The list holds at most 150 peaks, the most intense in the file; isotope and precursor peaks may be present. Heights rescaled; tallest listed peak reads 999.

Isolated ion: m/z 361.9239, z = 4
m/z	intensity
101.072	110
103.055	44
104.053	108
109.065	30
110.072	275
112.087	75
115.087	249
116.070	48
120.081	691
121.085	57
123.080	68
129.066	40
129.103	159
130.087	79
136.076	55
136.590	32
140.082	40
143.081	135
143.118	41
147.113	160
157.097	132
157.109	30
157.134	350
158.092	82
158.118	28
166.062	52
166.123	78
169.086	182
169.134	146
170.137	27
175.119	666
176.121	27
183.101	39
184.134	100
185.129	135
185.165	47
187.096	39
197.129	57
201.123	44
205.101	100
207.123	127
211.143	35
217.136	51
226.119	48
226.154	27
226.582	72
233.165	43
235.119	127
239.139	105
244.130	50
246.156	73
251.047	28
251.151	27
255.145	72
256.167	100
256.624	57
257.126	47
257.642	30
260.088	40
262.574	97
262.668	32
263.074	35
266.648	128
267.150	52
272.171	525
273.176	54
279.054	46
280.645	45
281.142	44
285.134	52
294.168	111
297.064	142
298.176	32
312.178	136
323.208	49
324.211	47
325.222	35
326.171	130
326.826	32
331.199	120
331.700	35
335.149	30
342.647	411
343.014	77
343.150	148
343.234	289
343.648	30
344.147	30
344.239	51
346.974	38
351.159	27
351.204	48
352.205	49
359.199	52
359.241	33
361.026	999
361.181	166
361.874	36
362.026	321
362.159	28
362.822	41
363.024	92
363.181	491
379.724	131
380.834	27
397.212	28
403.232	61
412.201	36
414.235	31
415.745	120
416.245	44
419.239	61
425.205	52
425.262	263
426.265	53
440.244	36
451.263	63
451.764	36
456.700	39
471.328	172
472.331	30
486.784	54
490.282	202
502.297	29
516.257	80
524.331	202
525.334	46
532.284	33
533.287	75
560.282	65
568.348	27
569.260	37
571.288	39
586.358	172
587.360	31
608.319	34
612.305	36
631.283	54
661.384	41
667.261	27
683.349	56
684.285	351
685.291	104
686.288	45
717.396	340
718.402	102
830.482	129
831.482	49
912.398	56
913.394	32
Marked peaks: 175.119 -> y1+ +R | 272.171 -> y2+ +P | 136.590 -> y2++ | 419.239 -> y3+ +F | 533.287 -> y4+ +N | 294.168 -> b2+ +RH | 425.205 -> b3+ +M | 256.624 -> b4++ +S | 569.260 -> b5+ +G | 285.134 -> b5++ | 684.285 -> b6+ +D | 342.647 -> b6++ | 912.398 -> b8+ +ID | 456.700 -> b8++ | 157.109 -> y1-H2O+ | 158.092 -> y1-NH3+ | 255.145 -> y2-NH3+ | 516.257 -> y4-NH3+ | 631.283 -> y5-NH3+ | 667.261 -> b6-NH3+ | 397.212 -> a3+ | 260.088 -> int. SGD | 344.147 -> int. DID | 104.053 -> Imm-M | 110.072 -> Imm-H | 112.087 -> Imm-R-NH3 | 120.081 -> Imm-F | 121.085 -> Imm-F isotope | 176.121 -> y1+ isotope | 273.176 -> y2+ isotope | 343.150 -> b6++ isotope | 685.291 -> b6+ isotope | 686.288 -> b6+ 2nd isotope | 913.394 -> b8+ isotope
Candidate peptides:
1) RHMSGDIDNFPR	confident, 99%
Modified residues: none
Calculated mass: 1443.6677 Da
Precursor mass error: -0.9 ppm
Order not shown by the fragments: R1-H2, I7-D8

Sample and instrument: The digestion used trypsin. Instrument: Q Exactive HF (fragmentation by HCD).